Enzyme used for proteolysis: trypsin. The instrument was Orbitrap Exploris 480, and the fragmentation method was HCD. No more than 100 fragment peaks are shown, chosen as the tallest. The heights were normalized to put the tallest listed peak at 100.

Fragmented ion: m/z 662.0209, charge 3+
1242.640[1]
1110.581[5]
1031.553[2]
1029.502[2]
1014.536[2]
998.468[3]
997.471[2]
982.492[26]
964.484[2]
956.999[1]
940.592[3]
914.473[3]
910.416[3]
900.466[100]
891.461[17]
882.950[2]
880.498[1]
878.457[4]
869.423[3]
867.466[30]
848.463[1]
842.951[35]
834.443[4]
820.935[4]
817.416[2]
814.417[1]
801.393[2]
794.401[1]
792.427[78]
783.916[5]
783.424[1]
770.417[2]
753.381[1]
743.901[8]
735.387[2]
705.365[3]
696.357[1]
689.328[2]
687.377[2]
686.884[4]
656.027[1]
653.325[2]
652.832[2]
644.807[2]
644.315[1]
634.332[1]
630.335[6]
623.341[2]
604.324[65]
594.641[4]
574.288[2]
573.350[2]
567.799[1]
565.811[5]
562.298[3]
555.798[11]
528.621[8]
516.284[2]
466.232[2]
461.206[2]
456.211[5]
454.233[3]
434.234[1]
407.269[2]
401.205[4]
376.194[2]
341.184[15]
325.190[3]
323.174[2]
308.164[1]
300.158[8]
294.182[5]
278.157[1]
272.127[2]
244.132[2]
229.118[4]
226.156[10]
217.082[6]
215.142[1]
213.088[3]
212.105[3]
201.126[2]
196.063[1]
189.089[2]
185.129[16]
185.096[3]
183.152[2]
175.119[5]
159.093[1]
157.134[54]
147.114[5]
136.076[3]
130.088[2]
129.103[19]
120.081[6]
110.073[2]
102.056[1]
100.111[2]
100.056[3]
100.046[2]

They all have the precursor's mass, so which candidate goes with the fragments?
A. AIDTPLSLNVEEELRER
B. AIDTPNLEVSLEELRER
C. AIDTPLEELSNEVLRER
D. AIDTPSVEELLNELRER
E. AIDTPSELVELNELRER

Option B. The number of matched b and y ions is 10 for A, 15 for B, 12 for C, 10 for D and 10 for E.

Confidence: confident
Marked peaks: 175.119 [y1]; 573.350 [y4]; 1031.553 [y8]; 516.284 [y8++]; 565.811 [y9++]; 630.335 [y10++]; 686.884 [y11++]; 743.901 [y12++]; 792.427 [y13++]; 842.951 [y14++]; 900.466 [y15++]; 956.999 [y16++]; 185.129 [b2]; 300.158 [b3]; 401.205 [b4]; 814.417 [y6-NH3]; 1014.536 [y8-NH3]; 1242.640 [y10-NH3]; 735.387 [y12-NH3++]; 783.424 [y13-H2O++]; 783.916 [y13-NH3++]; 834.443 [y14-NH3++]; 891.461 [y15-H2O++]; 157.134 [a2]; 189.089 [DT-CO internal]; 201.126 [SL internal]; 212.105 [PN internal]; 217.082 [DT internal]; 229.118 [ID internal]; 325.190 [PNL internal]; 454.233 [PNLE internal]; 102.056 [immonium E]
Probably co-isolated: DPKDPFSEIFK (2+), giving 147.114 [y1]; 213.088 [b2]; 294.182 [y2]; 341.184 [b3]; 407.269 [y3]; 456.211 [b4]; 623.341 [y5]; 770.417 [y6]; 867.466 [y7]; 982.492 [y8]